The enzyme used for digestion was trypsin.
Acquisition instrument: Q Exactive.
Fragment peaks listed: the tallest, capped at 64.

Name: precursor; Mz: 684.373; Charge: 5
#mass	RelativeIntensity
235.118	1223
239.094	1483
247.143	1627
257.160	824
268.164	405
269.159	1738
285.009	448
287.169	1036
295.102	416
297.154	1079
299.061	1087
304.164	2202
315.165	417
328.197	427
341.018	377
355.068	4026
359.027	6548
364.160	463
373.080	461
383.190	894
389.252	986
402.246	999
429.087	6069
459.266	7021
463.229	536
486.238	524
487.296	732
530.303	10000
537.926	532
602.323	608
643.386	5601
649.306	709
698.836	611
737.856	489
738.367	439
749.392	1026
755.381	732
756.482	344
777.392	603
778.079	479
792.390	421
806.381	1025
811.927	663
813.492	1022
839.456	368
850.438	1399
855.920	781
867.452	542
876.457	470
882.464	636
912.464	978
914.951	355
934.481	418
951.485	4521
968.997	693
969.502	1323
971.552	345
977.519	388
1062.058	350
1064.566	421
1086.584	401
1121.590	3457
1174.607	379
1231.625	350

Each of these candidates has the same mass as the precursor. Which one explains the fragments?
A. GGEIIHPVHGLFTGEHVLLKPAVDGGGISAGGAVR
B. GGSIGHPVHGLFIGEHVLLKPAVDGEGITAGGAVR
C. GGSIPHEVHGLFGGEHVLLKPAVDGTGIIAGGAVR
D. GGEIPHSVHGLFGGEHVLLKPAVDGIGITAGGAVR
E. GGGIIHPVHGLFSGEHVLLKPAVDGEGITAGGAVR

C
Compare the matched b and y ions: 4 for A, 5 for B, 19 for C, 15 for D and 4 for E.

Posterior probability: 99%
Peak assignments: y4 (402.246), y5 (459.266), y6 (530.303), y7 (643.386), y8 (756.482), y9 (813.492), y11 (971.552), y12 (1086.584), b4 (315.165), b8 (777.392), b10++ (486.238), b12 (1231.625), b15++ (737.856), b16++ (806.381), b16+++ (537.926), b17++ (855.920), b18++ (912.464), b19++ (968.997), b23+++ (778.079), y2-NH3 (257.160), y3-NH3 (328.197), b4-H2O (297.154), a4 (287.169), a8 (749.392), internal PAV (268.164), internal PHE (364.160), internal PAVD (383.190), internal PHEV (463.229), b19++ 13C (969.502)